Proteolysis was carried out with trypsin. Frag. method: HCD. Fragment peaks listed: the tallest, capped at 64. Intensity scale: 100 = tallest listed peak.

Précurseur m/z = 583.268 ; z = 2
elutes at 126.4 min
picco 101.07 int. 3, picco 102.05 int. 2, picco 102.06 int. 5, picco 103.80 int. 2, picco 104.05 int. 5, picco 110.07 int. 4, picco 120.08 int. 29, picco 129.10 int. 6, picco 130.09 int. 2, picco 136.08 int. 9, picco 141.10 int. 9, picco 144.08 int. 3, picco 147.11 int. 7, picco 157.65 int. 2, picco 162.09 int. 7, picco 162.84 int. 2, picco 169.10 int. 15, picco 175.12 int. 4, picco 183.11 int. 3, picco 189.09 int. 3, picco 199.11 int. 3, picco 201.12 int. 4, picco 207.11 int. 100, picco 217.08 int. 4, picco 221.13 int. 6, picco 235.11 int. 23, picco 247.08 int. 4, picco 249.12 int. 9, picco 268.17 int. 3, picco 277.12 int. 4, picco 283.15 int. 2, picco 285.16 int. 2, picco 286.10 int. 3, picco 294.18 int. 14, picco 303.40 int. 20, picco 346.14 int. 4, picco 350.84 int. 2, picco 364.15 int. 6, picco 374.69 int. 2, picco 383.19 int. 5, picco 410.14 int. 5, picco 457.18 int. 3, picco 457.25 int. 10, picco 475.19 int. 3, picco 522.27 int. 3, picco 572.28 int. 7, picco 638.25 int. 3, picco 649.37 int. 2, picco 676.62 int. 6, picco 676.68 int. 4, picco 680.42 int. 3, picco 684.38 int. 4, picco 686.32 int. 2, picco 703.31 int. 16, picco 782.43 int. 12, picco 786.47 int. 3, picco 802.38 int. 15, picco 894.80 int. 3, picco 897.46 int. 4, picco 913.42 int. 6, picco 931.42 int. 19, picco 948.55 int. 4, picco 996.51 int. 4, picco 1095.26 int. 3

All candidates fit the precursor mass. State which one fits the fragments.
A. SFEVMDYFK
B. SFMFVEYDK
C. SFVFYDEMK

A, i.e. SFEVMDYFK.

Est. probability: 99%
Assigned peaks:
a2 207.11
imm F 120.08
b2 235.11
y7 931.42
y5 703.31
y6 802.38
y2 294.18
y3 457.25
imm Y 136.08
FE-CO internal 249.12
y4 572.28
y1 147.11
b3 364.15
y7-H2O 913.42
y1-H2O 129.10
MDY internal 410.14
imm M 104.05
imm E 102.06
b3-H2O 346.14
FE internal 277.12
MD internal 247.08
EVMD internal 475.19
y1-NH3 130.09